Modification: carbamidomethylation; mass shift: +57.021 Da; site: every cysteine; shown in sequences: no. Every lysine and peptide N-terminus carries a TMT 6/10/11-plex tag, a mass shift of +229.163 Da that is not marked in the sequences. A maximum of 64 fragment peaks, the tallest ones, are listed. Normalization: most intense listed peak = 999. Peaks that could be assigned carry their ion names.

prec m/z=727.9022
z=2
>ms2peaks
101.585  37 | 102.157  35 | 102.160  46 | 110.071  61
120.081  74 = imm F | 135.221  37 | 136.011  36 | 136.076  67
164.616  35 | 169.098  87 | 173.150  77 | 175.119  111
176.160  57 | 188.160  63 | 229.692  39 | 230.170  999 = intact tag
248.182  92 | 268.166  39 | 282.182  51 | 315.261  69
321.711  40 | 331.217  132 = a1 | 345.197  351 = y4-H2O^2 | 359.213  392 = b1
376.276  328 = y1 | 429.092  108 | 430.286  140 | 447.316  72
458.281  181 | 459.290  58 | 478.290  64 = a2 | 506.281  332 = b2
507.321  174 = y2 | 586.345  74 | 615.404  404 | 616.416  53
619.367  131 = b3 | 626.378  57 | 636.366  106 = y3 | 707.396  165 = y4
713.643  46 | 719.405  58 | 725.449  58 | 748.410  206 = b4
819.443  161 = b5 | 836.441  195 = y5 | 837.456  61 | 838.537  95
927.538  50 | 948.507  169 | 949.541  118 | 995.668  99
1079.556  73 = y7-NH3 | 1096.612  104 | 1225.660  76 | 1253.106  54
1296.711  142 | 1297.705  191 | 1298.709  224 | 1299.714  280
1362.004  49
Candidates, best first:
* EFIEAEMK | confident, 99%
Molecular formula: C60[13C]8H109N11[15N]2O19S
Error: +0.4 ppm
Explained intensity: 49%
Cleavages seen: 7 of 7
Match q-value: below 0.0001
Protein: proton-translocating NAD(P)(+) transhydrogenase (Nnt, A0A8I6A0P0)
Taxon: Rattus norvegicus
Residues the ladder does not order: none

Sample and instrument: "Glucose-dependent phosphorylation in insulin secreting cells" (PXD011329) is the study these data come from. Sampled organism(s): Rattus norvegicus. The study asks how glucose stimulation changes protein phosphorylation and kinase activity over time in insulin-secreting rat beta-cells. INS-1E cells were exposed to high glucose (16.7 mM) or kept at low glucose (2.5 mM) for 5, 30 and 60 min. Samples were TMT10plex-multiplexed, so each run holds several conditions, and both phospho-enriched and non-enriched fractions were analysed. The sample: strain: INS-1E; material: cell lysate; medium: Krebs-Ringer bicarbonate HEPES buffer; multiplexed conditions: high glucose 16.7 mM and low glucose 2.5 mM at 5, 30 and 60 min. Digestion of the proteins employed trypsin. The peptides were measured on LTQ Orbitrap Elite.